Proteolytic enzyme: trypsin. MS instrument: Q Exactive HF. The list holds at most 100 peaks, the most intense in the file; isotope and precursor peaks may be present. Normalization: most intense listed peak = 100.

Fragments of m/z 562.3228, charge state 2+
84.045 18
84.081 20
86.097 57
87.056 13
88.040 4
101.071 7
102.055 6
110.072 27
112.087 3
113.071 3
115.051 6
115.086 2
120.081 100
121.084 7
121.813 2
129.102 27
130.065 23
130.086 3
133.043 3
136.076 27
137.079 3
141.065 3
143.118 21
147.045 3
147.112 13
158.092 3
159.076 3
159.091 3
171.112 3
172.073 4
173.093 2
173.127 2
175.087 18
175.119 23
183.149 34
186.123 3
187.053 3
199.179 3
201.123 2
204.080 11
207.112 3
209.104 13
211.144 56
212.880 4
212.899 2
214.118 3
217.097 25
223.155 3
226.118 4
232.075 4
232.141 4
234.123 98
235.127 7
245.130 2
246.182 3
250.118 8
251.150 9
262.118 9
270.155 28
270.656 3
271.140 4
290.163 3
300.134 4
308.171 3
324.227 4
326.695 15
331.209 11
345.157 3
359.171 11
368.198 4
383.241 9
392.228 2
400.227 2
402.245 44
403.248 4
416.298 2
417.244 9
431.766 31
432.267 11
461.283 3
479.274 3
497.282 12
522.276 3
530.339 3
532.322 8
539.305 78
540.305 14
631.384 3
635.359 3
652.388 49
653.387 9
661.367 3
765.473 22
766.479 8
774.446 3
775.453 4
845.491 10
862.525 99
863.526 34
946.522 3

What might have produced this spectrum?
NFPLIHAVGR [firm, 99%]

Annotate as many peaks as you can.
175.119 is y1; 232.141 is y2; 331.209 is y3; 402.245 is y4; 539.305 is y5; 270.155 is y5(2+); 652.388 is y6; 326.695 is y6(2+); 765.473 is y7; 383.241 is y7(2+); 862.525 is y8; 431.766 is y8(2+); 262.118 is b2; 359.171 is b3; 158.092 is y1-NH3; 522.276 is y5-NH3; 635.359 is y6-NH3; 845.491 is y8-NH3; 87.056 is a1; 234.123 is a2; 143.118 is AV-CO internal; 171.112 is AV internal; 183.149 is PL-CO internal; 209.104 is HA internal; 211.144 is PL internal; 223.155 is IH-CO internal; 245.130 is FP internal; 251.150 is IH internal; 308.171 is HAV internal; 324.227 is PLI internal; 461.283 is PLIH internal; 532.322 is PLIHA internal; 86.097 is imm L/I; 110.072 is imm H; 112.087 is imm R-NH3; 120.081 is imm F; 121.084 is imm F+i; 235.127 is a2+i; 270.656 is y5(2+)+i; 403.248 is y4+i; 432.267 is y8(2+)+i; 540.305 is y5+i; 653.387 is y6+i; 766.479 is y7+i; 863.526 is y8+i

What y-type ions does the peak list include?
y1, y2, y3, y4, y5, y6, y7 and y8.